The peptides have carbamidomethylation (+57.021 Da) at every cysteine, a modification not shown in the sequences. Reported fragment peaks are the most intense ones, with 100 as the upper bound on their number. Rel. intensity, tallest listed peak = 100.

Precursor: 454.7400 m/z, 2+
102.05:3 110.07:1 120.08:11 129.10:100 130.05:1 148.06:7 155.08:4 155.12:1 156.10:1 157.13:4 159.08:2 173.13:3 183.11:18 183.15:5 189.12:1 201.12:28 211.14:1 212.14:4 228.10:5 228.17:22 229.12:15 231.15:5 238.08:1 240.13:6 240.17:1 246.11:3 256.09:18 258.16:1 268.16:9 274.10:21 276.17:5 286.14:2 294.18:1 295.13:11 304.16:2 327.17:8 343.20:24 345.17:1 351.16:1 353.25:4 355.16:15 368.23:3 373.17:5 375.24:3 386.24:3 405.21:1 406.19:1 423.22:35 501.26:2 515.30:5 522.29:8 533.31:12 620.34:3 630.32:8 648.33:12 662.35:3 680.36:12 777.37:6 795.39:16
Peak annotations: 148.06: y1 +E; 295.13: y2 +F; 423.22: y3 +K; 522.29: y4 +V; 680.36: y6 +GT; 795.39: y7 +D; 229.12: b2 +ID; 286.14: b3 +G; 130.05: y1-H2O; 405.21: y3-H2O; 406.19: y3-NH3; 662.35: y6-H2O; 777.37: y7-H2O; 201.12: a2; 256.09: DGT-H2O internal; 274.10: DGT internal; 373.17: DGTV internal; 375.24: VKF internal; 386.24: GTVK internal; 102.05: imm E; 120.08: imm F
Best hit: IDGTVKFE (prob. 99%)
Modifications: none
Molecular formula: C41H65N9O14
Cleavages seen: 7 of 7
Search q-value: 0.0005
Protein match: Large ribosomal subunit protein bL27 (rpmA, P05657)
Observed mass: 907.465 Da
Cleavage: one end was not made by the enzyme

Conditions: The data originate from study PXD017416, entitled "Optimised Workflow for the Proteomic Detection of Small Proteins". The sample is from Bacillus subtilis subsp. subtilis str. 168. Sample details: strain: 168 trp+; material: cells (intracellular proteins); extract: Lys-C digest; method: Q Exactive, HCD. Spectra were acquired by HCD fragmentation.